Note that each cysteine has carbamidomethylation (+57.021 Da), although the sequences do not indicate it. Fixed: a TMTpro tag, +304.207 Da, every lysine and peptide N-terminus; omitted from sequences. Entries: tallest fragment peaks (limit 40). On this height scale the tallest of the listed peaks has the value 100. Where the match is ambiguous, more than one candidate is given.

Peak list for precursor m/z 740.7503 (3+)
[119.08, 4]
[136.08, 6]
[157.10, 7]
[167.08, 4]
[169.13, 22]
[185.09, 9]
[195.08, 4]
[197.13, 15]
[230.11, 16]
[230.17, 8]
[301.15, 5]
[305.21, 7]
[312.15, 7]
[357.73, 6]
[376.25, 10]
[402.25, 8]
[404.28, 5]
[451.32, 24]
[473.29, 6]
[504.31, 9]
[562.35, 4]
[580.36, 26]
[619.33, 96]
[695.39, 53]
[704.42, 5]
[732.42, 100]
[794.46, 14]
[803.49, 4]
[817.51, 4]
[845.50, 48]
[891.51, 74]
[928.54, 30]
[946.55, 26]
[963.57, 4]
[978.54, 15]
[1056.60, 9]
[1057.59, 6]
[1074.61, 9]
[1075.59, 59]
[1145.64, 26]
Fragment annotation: 451.32 y1, 580.36 y2, 695.39 y3, 794.46 y4, 891.51 y5, 978.54 y6, 1075.59 y7, 376.25 b1, 504.31 b2, 619.33 b3, 732.42 b4, 845.50 b5, 946.55 b6, 1074.61 b7, 1145.64 b8, 562.35 y2-H2O, 928.54 b6-H2O, 1056.60 b7-H2O, 1057.59 b7-NH3, 704.42 a4, 817.51 a5, 157.10 internal-PS-CO, 167.08 internal-PS-H2O, 169.13 internal-PV-CO, 185.09 internal-PS, 197.13 internal-PV, 230.11 internal-TQ, 301.15 internal-TQA, 312.15 internal-PVD, 305.21 whole tag
Proposed peptide: AQDLLTQAPSPVDEK, 0.99
Mods: only the fixed ones; Chemical formula: C85[13C]14H164N20[15N]4O32; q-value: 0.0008; Neutral mass: 2219.229 Da

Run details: The digest was prepared with trypsin. Spectra from Orbitrap Exploris 480. Peaks come from MaxQuant's processed lists, in which most multiply charged fragments are given as 1+.